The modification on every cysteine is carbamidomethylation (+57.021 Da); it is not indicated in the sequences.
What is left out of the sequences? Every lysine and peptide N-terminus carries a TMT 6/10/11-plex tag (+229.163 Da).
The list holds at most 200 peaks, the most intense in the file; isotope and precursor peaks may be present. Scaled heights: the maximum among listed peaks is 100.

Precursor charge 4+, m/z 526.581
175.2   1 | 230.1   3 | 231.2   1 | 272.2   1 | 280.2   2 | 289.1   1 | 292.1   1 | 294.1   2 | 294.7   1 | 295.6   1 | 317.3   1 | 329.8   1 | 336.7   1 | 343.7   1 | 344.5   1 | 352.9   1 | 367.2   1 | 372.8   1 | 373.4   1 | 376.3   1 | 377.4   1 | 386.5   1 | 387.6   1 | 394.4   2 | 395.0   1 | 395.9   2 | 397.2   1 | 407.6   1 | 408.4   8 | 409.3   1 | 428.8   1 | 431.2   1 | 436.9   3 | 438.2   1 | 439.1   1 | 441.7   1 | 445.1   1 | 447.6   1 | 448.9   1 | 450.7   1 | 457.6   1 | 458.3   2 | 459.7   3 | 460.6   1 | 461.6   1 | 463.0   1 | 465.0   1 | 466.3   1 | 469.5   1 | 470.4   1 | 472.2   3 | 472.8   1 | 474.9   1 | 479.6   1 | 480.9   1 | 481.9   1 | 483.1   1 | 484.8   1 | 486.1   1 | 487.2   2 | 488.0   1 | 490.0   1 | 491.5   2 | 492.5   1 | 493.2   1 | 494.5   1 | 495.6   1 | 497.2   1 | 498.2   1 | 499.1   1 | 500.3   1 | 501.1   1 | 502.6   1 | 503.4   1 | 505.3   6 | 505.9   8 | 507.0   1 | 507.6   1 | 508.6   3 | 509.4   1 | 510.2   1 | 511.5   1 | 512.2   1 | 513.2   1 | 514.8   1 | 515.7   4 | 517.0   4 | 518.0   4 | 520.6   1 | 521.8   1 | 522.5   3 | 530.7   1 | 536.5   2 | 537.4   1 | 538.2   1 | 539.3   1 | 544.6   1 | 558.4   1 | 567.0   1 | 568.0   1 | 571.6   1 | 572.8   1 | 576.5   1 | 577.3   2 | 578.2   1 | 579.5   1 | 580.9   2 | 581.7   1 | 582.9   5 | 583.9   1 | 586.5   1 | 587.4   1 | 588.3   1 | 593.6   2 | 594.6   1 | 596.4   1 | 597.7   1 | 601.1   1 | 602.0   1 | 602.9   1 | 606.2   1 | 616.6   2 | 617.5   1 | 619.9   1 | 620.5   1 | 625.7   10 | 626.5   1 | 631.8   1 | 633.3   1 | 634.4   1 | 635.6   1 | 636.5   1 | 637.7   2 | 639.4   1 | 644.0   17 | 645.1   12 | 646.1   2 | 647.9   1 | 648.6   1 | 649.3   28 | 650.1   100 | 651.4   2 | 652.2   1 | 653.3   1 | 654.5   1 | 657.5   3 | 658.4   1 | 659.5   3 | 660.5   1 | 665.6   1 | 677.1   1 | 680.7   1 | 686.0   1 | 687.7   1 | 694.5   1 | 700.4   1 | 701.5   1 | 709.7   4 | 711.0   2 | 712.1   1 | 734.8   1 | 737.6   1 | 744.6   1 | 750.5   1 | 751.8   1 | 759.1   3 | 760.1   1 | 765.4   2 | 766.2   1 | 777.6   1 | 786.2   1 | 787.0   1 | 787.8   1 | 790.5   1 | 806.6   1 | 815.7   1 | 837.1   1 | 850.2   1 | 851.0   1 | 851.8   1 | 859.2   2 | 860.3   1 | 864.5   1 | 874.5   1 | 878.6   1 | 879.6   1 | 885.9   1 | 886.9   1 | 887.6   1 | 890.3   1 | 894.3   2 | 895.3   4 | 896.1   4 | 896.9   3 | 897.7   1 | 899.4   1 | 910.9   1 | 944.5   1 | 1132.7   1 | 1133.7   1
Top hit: KVEGAQNQGKK, near certain, 99%
Mods: only the fixed ones | Explained intensity: 17% | Cleavages seen: 8 of 10 | Organism: Homo sapiens | Precursor neutral mass: 2102.295 Da | Residues whose order the peaks leave open: G9-K11
Ion assignments: [(395.9, "y3(2+)"), (408.4, "b3(2+)"), (436.9, "b4(2+)"), (517.0, "y5(2+)"), (536.5, "b6(2+)"), (580.9, "y6(2+)"), (593.6, "b7(2+)"), (649.3, "b8-17(2+)"), (657.5, "b8(2+)"), (709.7, "y9(2+)"), (759.1, "y10(2+)")]

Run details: In terms of species, the sample is from Homo sapiens. Protease: trypsin. Note that the data were acquired on Orbitrap Fusion with CID fragmentation. Fragment m/z values are accurate only to about 0.5.